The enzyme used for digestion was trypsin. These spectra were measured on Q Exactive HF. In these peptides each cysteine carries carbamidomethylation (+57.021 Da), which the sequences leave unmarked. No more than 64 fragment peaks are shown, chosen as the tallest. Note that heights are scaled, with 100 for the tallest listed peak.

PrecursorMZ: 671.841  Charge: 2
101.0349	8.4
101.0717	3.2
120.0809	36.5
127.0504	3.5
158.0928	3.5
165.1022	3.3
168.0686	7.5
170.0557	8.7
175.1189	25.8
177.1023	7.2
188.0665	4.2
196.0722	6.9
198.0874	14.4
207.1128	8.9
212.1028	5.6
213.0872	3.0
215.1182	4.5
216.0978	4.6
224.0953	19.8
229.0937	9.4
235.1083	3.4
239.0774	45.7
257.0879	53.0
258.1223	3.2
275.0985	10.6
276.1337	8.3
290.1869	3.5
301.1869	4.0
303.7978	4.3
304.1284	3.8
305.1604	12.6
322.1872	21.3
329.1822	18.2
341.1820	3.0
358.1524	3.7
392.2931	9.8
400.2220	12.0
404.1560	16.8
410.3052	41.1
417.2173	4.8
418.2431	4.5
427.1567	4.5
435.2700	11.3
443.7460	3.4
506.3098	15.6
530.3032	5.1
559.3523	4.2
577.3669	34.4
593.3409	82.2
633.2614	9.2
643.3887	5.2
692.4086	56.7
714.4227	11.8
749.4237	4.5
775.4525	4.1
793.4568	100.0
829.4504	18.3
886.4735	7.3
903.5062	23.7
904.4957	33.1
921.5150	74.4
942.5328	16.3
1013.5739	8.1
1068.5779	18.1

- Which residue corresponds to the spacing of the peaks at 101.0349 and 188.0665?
  Observed difference: 87.0316. Matching residue: serine (S). Residue mass: 87.0320.

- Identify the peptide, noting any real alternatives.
  [Carbamyl]-GSSFQTVSALFR [90%]

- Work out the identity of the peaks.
  101.03 b1, 101.07 Q immonium, 120.08 F immonium, 158.09 y1-NH3, 170.06 b2-H2O, 175.12 y1, 188.07 b2, 207.11 int. SF-CO, 235.11 int. SF, 257.09 b3-H2O, 275.10 b3, 276.13 int. FQ, 305.16 y2-NH3, 322.19 y2, 329.18 int. QTV, 404.16 b4-H2O, 418.24 y3-NH3, 435.27 y3, 506.31 y4, 593.34 y5, 633.26 b6-H2O, 692.41 y6, 775.45 y7-H2O, 793.46 y7, 903.51 y8-H2O, 904.50 y8-NH3, 921.52 y8, 1068.58 y9

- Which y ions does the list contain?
  y1, y2, y3, y4, y5, y6, y7, y8 and y9.

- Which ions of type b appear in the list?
  b1, b2 and b3.

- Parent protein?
  Myosin-2 (Myh2, G3UW82), residues 648 to 659 (other genes whose proteins hold it: 4).

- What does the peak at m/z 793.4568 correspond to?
  At m/z 793.4568: y7, corresponding to the last 7 residues (TVSALFR), charge 1+.